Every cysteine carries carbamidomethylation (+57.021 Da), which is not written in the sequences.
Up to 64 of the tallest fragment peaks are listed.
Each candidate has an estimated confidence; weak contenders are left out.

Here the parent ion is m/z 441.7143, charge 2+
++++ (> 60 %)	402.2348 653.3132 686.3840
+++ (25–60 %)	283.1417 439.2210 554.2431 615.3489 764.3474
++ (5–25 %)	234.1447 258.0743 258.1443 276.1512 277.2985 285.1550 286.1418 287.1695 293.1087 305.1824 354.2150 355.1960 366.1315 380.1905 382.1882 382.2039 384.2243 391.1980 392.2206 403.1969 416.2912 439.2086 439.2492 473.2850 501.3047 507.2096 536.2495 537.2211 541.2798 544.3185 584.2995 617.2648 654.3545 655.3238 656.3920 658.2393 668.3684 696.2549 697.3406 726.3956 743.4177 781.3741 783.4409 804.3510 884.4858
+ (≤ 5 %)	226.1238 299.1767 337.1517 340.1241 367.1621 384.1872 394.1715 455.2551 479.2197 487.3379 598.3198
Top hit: TQVDYEK
ID confidence: secure
Error: +1.1 ppm | Matched intensity: 28% | Backbone bonds with an ion: 5 of 6 | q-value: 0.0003 | From protein: Histidine triad (HIT) hydrolase (CCNA_01215, A0A0H3C7E5) | Location: 71-77 | Protein's organism: Caulobacter vibrioides | Neutral mass: 881.414 Da | Order not fixed by the main ion series: E6-K7
Peak identities: 258.1443 (y2-H2O), 276.1512 (y2), 382.1882 (y6-H2O²⁺), 439.2210 (y3), 507.2096 (VDYE internal), 537.2211 (y4-NH3), 554.2431 (y4), 653.3132 (y5), 764.3474 (y6-NH3), 781.3741 (y6)

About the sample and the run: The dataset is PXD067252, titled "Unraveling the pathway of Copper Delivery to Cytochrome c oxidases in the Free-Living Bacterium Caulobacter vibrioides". The sample material stems from Caulobacter vibrioides NA1000. Experimental condition: strain: NA1000; material: whole cells. Digestion: trypsin. The instrument was timsTOF Pro.